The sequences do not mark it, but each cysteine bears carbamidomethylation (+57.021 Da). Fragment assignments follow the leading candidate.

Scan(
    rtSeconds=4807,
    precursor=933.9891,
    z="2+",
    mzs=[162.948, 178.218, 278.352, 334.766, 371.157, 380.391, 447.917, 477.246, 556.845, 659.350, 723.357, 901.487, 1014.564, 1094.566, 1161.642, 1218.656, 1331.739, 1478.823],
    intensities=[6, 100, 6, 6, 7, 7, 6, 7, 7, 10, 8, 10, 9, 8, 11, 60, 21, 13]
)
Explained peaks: b4-H2O 371.157, y5 659.350, y6 901.487, y7 1014.564, y8 1161.642, y9 1218.656, y10 1331.739, y11 1478.823
Candidates:
  ESTAFLGFLK[GG]EQVQR, probability 99%
Mods: a diglycine remnant of ubiquitin on K10
Precursor mass error: +0.0 ppm
Share of listed intensity explained: 47%
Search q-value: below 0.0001
Source protein: Autophagy-related protein 9A (ATG9A, Q7Z3C6)
Position in protein: 572-586
Organism: Homo sapiens
Precursor neutral mass: 1865.964 Da
Residues whose order the peaks leave open: E1-A4, E11-R15

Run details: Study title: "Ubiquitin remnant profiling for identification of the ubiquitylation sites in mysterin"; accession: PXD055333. The sample was prepared from Homo sapiens. Recorded for this sample: strain: HEK293T; material: cells; genotype: mysterin ATPase mutant (K2426A/K2775A) overexpression; extract: K-ε-GG ubiquitin remnant peptide enrichment. Enzyme: trypsin. Setup: Orbitrap Fusion Lumos, HCD.